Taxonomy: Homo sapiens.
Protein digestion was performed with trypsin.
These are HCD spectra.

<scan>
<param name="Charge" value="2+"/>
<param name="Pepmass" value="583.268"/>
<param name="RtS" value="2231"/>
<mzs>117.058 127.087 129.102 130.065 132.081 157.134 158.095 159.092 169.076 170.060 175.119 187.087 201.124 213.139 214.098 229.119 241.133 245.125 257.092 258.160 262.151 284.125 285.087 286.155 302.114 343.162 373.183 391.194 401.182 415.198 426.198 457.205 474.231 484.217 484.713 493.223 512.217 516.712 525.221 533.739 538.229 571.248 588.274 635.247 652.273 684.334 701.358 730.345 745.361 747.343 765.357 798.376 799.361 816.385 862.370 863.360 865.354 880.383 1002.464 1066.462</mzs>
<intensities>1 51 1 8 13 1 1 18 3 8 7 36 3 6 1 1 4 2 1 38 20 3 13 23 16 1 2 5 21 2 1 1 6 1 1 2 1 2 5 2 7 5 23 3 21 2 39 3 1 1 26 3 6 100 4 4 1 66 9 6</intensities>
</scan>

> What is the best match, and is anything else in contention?
VWDLNM[+15.9949]ESR
Match confidence: near certain

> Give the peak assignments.
158.10 = y1-NH3, 159.09 = imm(W), 175.12 = y1, 201.12 = internal DL-CO, 229.12 = internal DL, 245.13 = y2-NH3, 258.16 = a2, 262.15 = y2, 286.16 = b2, 302.11 = internal WD, 343.16 = internal DLN, 373.18 = a3, 391.19 = y3, 401.18 = b3, 415.20 = internal WDL, 474.23 = y4-CH4SO, 525.22 = y8-NH3²⁺, 533.74 = y8²⁺, 538.23 = y4, 588.27 = y5-CH4SO, 635.25 = y5-NH3, 652.27 = y5, 701.36 = y6-CH4SO, 747.34 = y6-H2O, 765.36 = y6, 816.39 = y7-CH4SO, 862.37 = y7-H2O, 863.36 = y7-NH3, 880.38 = y7, 1002.46 = y8-CH4SO, 1066.46 = y8

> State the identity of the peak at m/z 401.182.
At m/z 401.182 the ion is b3, which denotes the first 3 residues (VWD), charge 1+.